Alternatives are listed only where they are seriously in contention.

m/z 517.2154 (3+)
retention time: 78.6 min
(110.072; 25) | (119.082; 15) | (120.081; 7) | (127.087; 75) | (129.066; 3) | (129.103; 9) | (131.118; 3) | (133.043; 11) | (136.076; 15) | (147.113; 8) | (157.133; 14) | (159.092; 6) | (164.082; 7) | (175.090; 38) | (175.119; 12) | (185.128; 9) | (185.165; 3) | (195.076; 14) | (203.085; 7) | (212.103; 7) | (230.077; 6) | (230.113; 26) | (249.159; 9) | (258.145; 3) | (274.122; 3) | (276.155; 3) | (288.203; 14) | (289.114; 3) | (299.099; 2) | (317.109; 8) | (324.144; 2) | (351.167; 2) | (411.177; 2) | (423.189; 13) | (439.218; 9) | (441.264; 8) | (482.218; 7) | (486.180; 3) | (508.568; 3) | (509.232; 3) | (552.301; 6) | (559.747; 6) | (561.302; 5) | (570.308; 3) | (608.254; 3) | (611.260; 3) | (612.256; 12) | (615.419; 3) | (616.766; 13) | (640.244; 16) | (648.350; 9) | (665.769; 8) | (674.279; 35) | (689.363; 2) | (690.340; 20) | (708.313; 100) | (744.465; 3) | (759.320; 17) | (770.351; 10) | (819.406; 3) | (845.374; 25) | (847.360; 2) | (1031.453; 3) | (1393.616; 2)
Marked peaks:
175.119,y1
482.218,y3
611.260,y4
708.313,y5
845.374,y6
423.189,y6++
1031.453,y7
559.747,y8++
616.766,y9++
674.279,y10++
203.085,b2
608.254,y9-NH3++
665.769,y10-NH3++
175.090,a2
230.077,internal-N(deam)N
299.099,internal-N(deam)NS-H2O
317.109,internal-N(deam)NS
324.144,internal-WH
411.177,internal-SWH
110.072,immonium H
120.081,immonium F
133.043,immonium C(cam)
159.092,immonium W
Sequence: AMN(deam)NSWHPEC(cam)FR
Chance of being right: 95%
Mods: deamidation on N3 and carbamidomethylation on C10; Monoisotopic mass: 1548.6238 Da; Backbone bonds with an ion: 9 of 11; Species: Homo sapiens; Observed mass: 1548.624 Da; Stretches of unproven order: A1-M2, C10-F11

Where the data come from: Source species: Homo sapiens. Experimental condition: material: peripheral blood mononuclear cell nuclear extract; treatment: none (nuclear proteome); extract: nuclear extract, FASP digest; method: label-free, SAX fractionation; fraction: SAX pH 5. The peptides result from digestion with trypsin. Ions fragmented via HCD.